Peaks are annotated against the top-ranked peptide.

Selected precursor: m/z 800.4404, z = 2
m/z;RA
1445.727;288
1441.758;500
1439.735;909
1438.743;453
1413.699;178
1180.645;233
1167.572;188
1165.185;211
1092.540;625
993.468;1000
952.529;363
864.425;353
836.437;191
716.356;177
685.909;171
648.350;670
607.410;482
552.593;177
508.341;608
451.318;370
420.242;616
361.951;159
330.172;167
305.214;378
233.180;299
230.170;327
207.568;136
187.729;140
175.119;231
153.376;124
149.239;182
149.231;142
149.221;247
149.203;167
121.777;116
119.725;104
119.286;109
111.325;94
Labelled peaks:
whole tag	305.214
b1	420.242
y1	451.318
y2	508.341
y3	607.410
b3	648.350
a5	836.437
b5	864.425
y6	952.529
b6	993.468
b7	1092.540
y8	1180.645
Putative IDs:
  [TMTpro]-N[Deamidated]IDSEEVGK[TMTpro] - near certain
Mods: a TMTpro tag on the N-terminus, deamidation on N1 and a TMTpro tag on K9
Matched intensity: 50%
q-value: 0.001
From protein: Collagen alpha-3(VI) chain (Col6a3, E9PWQ3)
Protein's organism: Mus musculus
Neutral mass: 1598.866 Da

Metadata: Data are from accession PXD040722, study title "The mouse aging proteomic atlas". The sample under study is from Mus musculus. Tissue pulverised in liquid nitrogen; whole-tissue lysate in Laemmli buffer or low-soluble fraction after SDS/water washes; S-Trap trypsin digestion, TMT16plex labelling, high-pH RP fractionation; nano-LC C18 on Orbitrap Fusion Lumos, positive DDA. Conditions of this sample: strain: C57BL/6J; genotype: wild type; mixed in run: ages 6, 15, 24 and 30 months. The protein sample was treated with trypsin for digestion. Measurements were performed with Orbitrap Fusion Lumos as the instrument.